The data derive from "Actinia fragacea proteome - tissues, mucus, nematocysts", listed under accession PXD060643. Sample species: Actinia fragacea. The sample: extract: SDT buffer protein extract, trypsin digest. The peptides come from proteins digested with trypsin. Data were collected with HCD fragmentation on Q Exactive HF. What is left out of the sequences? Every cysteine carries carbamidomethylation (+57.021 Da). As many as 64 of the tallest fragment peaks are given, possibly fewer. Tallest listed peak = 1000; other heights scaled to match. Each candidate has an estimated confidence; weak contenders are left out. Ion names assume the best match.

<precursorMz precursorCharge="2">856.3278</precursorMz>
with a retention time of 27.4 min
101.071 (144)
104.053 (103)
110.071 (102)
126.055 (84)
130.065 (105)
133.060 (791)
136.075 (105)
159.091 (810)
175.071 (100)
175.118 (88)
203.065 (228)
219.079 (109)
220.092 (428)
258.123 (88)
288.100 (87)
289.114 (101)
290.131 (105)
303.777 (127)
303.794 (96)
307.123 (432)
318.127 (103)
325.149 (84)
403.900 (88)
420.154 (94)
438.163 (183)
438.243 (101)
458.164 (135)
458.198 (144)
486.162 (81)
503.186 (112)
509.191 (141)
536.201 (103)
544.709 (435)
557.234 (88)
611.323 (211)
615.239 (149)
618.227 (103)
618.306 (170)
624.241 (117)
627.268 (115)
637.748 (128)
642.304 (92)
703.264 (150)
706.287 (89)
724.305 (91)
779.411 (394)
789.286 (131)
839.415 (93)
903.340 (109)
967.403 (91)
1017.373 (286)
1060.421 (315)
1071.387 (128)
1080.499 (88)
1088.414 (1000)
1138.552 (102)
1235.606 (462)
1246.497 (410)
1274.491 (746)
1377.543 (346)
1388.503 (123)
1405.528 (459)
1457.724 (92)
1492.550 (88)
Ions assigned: imm M (104.053) | y1 (133.060) | imm W (159.091) | int SS (175.071) | y2-NH3 (203.065) | int MS (219.079) | y2 (220.092) | int AW (258.123) | y3-H2O (289.114) | int WM-CO (290.131) | y3 (307.123) | int WM (318.127) | y4-H2O (420.154) | y4 (438.163) | b4 (458.198) | b9^2+ (509.191) | b10-NH3^2+ (536.201) | b10^2+ (544.709) | b5 (618.227) | y5 (624.241) | b11^2+ (637.748) | b12^2+ (703.264) | b7 (789.286) | b8 (903.340) | b9 (1017.373) | a10 (1060.421) | b10-NH3 (1071.387) | b10 (1088.414) | a11 (1246.497) | b11 (1274.491) | a12 (1377.543) | b12-NH3 (1388.503) | b12 (1405.528) | b13 (1492.550)
Top candidate: DRGECGNNNAWMSSN (prob. 99%)
Modifications: only the fixed ones | Chemical formula: C65H98N24O27S2 | Calculated monoisotopic mass: 1710.6475 Da | Mass error: -3.7 ppm | Matched intensity: 70% | Bond coverage: 10 of 14 | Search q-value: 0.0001 | Protein: Metalloendopeptidase (LOC116290089, A0A6P8HBG8) | Order not shown by the fragments: D1-E4, G6-N7